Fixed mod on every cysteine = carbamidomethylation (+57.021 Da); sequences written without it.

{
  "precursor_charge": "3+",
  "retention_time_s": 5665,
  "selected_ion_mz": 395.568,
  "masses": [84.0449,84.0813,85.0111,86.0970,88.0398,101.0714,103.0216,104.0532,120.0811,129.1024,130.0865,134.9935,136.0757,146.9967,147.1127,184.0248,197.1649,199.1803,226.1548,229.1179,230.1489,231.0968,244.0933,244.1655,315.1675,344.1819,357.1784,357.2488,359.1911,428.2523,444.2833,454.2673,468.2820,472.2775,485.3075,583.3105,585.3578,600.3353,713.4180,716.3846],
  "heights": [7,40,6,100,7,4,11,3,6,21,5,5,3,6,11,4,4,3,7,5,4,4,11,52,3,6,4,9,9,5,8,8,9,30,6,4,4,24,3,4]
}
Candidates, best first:
1. KTEILDQLPK (0.99)
Elemental formula: C53H93N13O17
Intensity explained: 87%
Bonds covered: 8 of 9
Protein: Uncharacterized leukocidin-like protein 2 (SAV2005, Q931I5)
Location: 149-158
Residues the ladder does not order: K1-T2
Peaks accounted for:
- Imm-L/I, 86.0970
- y2, 244.1655
- Imm-K-17, 84.0813
- b4, 472.2775
- y5, 600.3353
- y1-18, 129.1024
- DQ internal, 244.0933
- y1, 147.1127
- b3, 359.1911
- y4-17, 468.2820
- y3, 357.2488
- b4-18, 454.2673
- a4, 444.2833
- Imm-D, 88.0398
- Imm-E-18, 84.0449
- y2-18, 226.1548
- y4, 485.3075
- TEI internal, 344.1819
- y1-17, 130.0865
- LD internal, 229.1179
- TE internal, 231.0968
- LDQ internal, 357.1784
- Imm-Q, 101.0714
- b5, 585.3578
- b2, 230.1489
- y5-17, 583.3105
- y6, 713.4180

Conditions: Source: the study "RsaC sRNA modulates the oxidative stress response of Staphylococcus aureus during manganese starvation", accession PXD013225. Species sampled: Staphylococcus aureus. Conditions of this sample: material: cytoplasmic proteins; method: label-free nanoLC-MS/MS. Protease for the digest: trypsin.